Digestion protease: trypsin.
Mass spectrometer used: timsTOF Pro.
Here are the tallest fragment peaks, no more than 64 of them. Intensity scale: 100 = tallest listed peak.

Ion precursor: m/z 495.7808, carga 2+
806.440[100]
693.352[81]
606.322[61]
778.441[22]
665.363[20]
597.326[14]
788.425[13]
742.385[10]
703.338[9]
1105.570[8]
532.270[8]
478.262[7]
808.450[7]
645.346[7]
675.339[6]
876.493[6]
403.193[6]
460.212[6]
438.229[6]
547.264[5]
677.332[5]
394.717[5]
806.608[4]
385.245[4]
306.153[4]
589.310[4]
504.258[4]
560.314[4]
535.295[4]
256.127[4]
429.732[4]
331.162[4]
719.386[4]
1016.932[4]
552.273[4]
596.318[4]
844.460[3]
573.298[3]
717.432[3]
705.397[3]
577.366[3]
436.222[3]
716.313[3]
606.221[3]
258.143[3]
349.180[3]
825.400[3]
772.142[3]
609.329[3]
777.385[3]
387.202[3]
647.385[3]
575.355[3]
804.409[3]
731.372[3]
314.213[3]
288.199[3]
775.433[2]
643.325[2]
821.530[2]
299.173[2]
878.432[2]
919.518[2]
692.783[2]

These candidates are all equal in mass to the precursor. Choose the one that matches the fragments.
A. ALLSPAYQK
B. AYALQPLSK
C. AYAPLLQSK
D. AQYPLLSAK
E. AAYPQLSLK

A - ALLSPAYQK.

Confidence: confident, 99%
Annotated peaks: 806.440: y7 | 693.352: y6 | 606.322: y5 | 788.425: y7-H2O | 675.339: y6-H2O | 438.229: y3 | 394.717: y7-H2O^2 | 385.245: b4 | 256.127: internal SPA | 844.460: b8 | 258.143: y2-NH3 | 919.518: y8